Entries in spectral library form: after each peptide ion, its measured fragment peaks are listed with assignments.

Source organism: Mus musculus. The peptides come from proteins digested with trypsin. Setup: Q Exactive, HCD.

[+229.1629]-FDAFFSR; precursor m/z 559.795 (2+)
> 110.072   24%
> 112.087   10% "immonium R-NH3"
> 115.087   7%
> 116.071   7%
> 120.081   100% "immonium F"
> 158.093   22% "y1-NH3"
> 173.150   6%
> 175.119   53% "y1"
> 186.153   8%
> 188.160   7%
> 212.103   8%
> 230.170   66% "whole tag"
> 245.125   15% "y2-NH3"
> 248.181   26%
> 262.151   6% "y2"
> 334.140   8% "internal-DAF"
> 349.243   8% "a1"
> 376.276   26%
> 377.239   15% "b1"
> 388.240   5%
> 392.193   9% "y3-NH3"
> 457.297   5%
> 489.360   20%
> 492.266   44% "b2"
> 535.308   11% "a3"
> 550.791   6% "p-H2O++"
> 563.303   45% "b3"
> 577.354   5%
> 627.325   52% "y5"
> 648.391   6%
> 682.376   14% "a4"
> 710.371   41% "b4"
> 735.423   5%
> 742.351   8% "y6"
> 829.445   5% "a5"
> 857.438   7% "b5"
> 889.420   7%
> 961.455   28%
> 963.467   17%
> 964.467   26%
Probability: 99%

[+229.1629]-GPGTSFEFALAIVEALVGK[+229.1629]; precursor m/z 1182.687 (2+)
> 104.148   8%
> 109.029   16%
> 111.044   9%
> 120.081   15% "immonium F"
> 125.060   8%
> 141.055   59%
> 143.070   12%
> 150.191   9%
> 152.172   10%
> 155.070   100%
> 159.065   8%
> 173.081   10%
> 177.076   8%
> 186.153   8%
> 191.092   11%
> 199.096   9%
> 199.926   8%
> 213.239   8%
> 230.170   81% "whole tag"
> 259.197   9% "a1"
> 287.191   13% "b1"
> 315.997   8%
> 376.276   11% "y1"
> 433.297   55% "y2"
> 526.765   9%
> 532.365   12% "y3"
> 542.313   9% "b4"
> 618.824   12%
> 643.495   8%
> 645.448   8% "y4"
> 716.485   9% "y5"
> 748.416   9%
> 877.461   8% "a7"
> 905.455   34% "b7"
> 981.813   8%
> 1052.525   24% "b8"
> 1123.560   26% "b9"
> 1236.638   10% "b10"
> 1308.683   28%
> 1719.910   9% "b15"
Probability: 99%

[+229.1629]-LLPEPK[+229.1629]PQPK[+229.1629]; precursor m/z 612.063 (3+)
> 110.072   31%
> 173.150   7%
> 176.160   6%
> 186.153   5%
> 188.160   6%
> 222.641   5%
> 222.647   8%
> 226.119   5% "internal-PQ"
> 227.103   5% "internal-PE"
> 230.170   100% "whole tag"
> 248.181   34%
> 315.259   22% "a1"
> 343.254   64% "b1"
> 376.276   16% "y1"
> 386.260   15%
> 428.343   9% "a2"
> 455.318   7% "y2-H2O"
> 456.338   48% "b2"
> 473.329   62% "y2"
> 554.879   8%
> 568.876   24% "b6++"
> 576.378   5%
> 576.879   51% "y6++"
> 584.361   5% "y3-NH3"
> 654.438   5% "a4"
> 680.429   5% "y4-H2O"
> 681.412   10% "y4-NH3"
> 682.436   20% "b4"
> 689.927   29% "y8++"
> 698.440   44% "y4"
> 746.468   10% "y9++"
> 796.512   5%
> 838.530   10%
> 839.030   17%
> 994.624   5%
> 995.624   5%
> 997.635   5%
> 998.632   5%
> 1222.723   5%
> 1224.729   6%
Probability: 99%

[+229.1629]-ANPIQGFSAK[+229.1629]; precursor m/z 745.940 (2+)
> 173.150   6%
> 183.149   10%
> 186.153   6%
> 188.160   5%
> 222.310   19%
> 230.170   100% "whole tag"
> 248.181   23%
> 273.212   25% "a1"
> 301.207   47% "b1"
> 325.187   6% "internal-NPI"
> 339.203   7% "internal-PIQ"
> 376.276   29% "y1"
> 387.255   20% "a2"
> 390.210   6%
> 415.250   79% "b2"
> 447.313   15% "y2"
> 512.304   18% "b3"
> 534.345   23% "y3"
> 597.392   17% "a4"
> 625.387   16% "b4"
> 642.415   5%
> 681.415   11% "y4"
> 737.427   9% "p-NH3++"
> 738.435   41% "y5"
> 753.445   19% "b5"
> 810.468   9% "b6"
> 849.469   11% "y6-NH3"
> 866.493   23% "y6"
> 929.539   6% "a7"
> 957.536   8% "b7"
> 979.577   7% "y7"
> 1044.565   6% "b8"
> 1076.631   37% "y8"
> 1190.676   10% "y9"
> 1261.710   6%
> 1318.735   6%
> 1332.744   10%
> 1333.746   18%
> 1335.759   19%
> 1336.756   25%
Probability: 99%

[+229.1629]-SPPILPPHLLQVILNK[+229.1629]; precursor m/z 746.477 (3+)
> 110.072   38% "immonium H"
> 120.081   19%
> 175.119   8%
> 207.124   7% "internal-PH-CO"
> 230.170   77% "whole tag"
> 235.119   6% "internal-PH"
> 248.181   15%
> 289.207   6% "a1"
> 304.177   17%
> 317.202   21% "b1"
> 332.171   11% "internal-PPH"
> 343.254   6%
> 369.242   13%
> 376.276   73% "y1"
> 417.261   7%
> 417.768   25%
> 421.281   11% "internal-PPIL"
> 445.256   10% "internal-LPPH"
> 489.359   5%
> 490.319   24% "y2"
> 520.826   11%
> 534.824   34% "b8++"
> 558.341   7% "internal-PPHLL"
> 591.366   20% "b9++"
> 596.397   9% "a4"
> 603.403   35% "y3"
> 624.392   50% "b4"
> 647.908   8% "b10++"
> 686.397   9% "internal-PPHLLQ"
> 709.481   12% "a5"
> 711.938   11% "b11++"
> 716.487   31% "y4"
> 737.476   100% "b5"
> 750.977   8% "y11++"
> 802.488   6%
> 815.555   19% "y5"
> 926.589   6% "y6-NH3"
> 943.615   16% "y6"
> 1056.698   17% "y7"
> 1333.741   6%
Probability: 99%